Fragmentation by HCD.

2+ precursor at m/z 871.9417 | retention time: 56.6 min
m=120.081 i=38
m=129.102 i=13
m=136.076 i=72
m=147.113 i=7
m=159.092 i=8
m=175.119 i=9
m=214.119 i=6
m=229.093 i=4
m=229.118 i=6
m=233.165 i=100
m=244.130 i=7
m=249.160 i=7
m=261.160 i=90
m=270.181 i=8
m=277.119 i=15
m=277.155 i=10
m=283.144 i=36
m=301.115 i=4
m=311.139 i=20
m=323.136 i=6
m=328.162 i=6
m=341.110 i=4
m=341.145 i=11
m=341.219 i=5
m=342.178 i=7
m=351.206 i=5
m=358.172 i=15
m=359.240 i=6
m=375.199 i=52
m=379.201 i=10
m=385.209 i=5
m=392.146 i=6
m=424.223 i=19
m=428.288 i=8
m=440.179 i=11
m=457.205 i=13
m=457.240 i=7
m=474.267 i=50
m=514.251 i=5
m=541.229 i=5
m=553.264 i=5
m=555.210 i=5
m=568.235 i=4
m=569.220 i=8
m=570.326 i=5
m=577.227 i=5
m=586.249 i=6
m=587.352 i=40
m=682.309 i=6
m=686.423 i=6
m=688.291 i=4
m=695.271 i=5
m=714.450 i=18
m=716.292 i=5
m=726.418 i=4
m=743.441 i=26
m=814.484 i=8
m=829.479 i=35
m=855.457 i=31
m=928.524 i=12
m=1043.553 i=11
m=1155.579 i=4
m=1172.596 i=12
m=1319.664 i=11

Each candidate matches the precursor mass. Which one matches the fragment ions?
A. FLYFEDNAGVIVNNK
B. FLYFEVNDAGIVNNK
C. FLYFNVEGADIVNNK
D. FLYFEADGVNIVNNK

A fits best. b and y ions that find a matching peak: 13 for A, 9 for B, 8 for C and 9 for D.

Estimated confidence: 99%
Fragment matches:
m/z 120.081: immonium F
m/z 129.102: y1-H2O
m/z 136.076: immonium Y
m/z 147.113: y1
m/z 214.119: int VN
m/z 229.093: int NN
m/z 233.165: a2
m/z 244.130: y2-NH3
m/z 249.160: int LY-CO
m/z 261.160: b2
m/z 270.181: int GVI
m/z 277.119: int FE
m/z 277.155: int LY
m/z 283.144: int YF-CO
m/z 301.115: int DNA
m/z 311.139: int YF
m/z 328.162: int VNN
m/z 341.219: int AGVI
m/z 342.178: int NAGV
m/z 358.172: y3-NH3
m/z 375.199: y3
m/z 392.146: int FED
m/z 424.223: b3
m/z 440.179: int YFE
m/z 457.240: y4-NH3
m/z 474.267: y4
m/z 553.264: int LYFE
m/z 555.210: int YFED
m/z 570.326: y5-NH3
m/z 587.352: y5
m/z 686.423: y6
m/z 726.418: y7-NH3
m/z 743.441: y7
m/z 814.484: y8
m/z 928.524: y9
m/z 1043.553: y10
m/z 1172.596: y11
m/z 1319.664: y12